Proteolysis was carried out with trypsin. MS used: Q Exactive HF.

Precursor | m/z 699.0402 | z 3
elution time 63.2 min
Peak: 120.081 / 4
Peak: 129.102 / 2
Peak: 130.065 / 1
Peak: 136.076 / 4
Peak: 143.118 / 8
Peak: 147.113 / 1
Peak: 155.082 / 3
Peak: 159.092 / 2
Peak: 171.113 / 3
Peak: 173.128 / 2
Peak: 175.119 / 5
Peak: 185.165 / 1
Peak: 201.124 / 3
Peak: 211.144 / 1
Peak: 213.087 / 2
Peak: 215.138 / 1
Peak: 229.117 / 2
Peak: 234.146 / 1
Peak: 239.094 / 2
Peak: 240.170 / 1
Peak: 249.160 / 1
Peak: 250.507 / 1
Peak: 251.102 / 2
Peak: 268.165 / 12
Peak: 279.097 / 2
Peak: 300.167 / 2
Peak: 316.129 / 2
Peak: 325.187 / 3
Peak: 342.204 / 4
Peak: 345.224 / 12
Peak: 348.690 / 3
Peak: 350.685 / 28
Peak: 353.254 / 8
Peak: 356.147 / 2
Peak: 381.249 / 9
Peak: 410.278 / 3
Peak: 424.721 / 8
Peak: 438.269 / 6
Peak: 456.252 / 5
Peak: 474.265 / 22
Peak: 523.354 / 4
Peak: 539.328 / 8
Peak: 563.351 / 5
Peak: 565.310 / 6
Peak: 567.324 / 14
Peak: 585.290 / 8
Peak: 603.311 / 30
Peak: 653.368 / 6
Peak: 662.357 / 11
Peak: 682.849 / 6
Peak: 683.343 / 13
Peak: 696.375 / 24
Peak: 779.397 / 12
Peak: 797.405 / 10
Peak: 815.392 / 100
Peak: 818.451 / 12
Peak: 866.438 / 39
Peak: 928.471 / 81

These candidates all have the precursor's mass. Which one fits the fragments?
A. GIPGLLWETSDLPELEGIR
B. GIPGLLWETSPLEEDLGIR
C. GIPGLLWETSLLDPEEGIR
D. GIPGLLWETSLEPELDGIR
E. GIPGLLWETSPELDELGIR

C, which is GIPGLLWETSLLDPEEGIR. Tally of matched b and y ions: 7 for A, 6 for B, 11 for C, 7 for D and 6 for E.

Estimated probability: 99%
Peaks accounted for: 175.12 = y1 | 345.22 = y3 | 474.27 = y4 | 603.31 = y5 | 350.69 = y6++ | 815.39 = y7 | 928.47 = y8 | 171.11 = b2 | 268.17 = b3 | 325.19 = b4 | 438.27 = b5 | 456.25 = y4-H2O | 683.34 = y6-NH3 | 143.12 = a2 | 240.17 = a3 | 410.28 = a5 | 155.08 = internal-PG | 173.13 = internal-SL-CO | 201.12 = internal-SL | 211.14 = internal-IP | 213.09 = internal-DP | 229.12 = internal-LD | 316.13 = internal-WE | 342.20 = internal-LLD | 356.15 = internal-PEE | 381.25 = internal-IPGL | 567.32 = internal-PGLLW | 696.38 = internal-PGLLWE | 159.09 = Imm-W